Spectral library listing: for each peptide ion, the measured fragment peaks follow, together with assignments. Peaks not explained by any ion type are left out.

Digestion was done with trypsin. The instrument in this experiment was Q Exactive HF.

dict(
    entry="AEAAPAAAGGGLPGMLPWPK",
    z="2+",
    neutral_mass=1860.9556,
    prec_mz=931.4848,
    data=[
    (141.1014,22.3,"int AP-CO"),
    (169.0966,42.3,"int AP"),
    (173.0917,9.0,"a2"),
    (201.0864,55.1,"b2"),
    (226.1546,8.6,"y2-H2O"),
    (240.1335,66.3,"int AAP"),
    (244.1647,74.4,"y2"),
    (272.1232,100.0,"b3"),
    (284.1387,13.0,"int PW"),
    (311.1708,37.0,"int AAPA"),
    (315.1649,12.5,"a4"),
    (343.1613,24.8,"b4"),
    (369.1756,13.5,"int EAAP"),
    (399.2043,9.6,"int LPGM"),
    (440.2122,13.8,"b5"),
    (511.2505,20.0,"b6"),
    (527.2962,81.0,"y4"),
    (582.2868,17.9,"b7"),
    (640.3795,19.3,"y5"),
    (682.3335,14.1,"int PGMLPW"),
    (760.4066,23.3,"y16 2+"),
    (925.4921,98.7,"y8"),
    (1095.6030,10.9,"y10"),
    (1209.6370,48.1,"y12"),
    (1280.6807,37.3,"y13"),
    (1351.7179,17.4,"y14"),
    (1519.8059,29.7,"y16")
]
)
Certainty: secure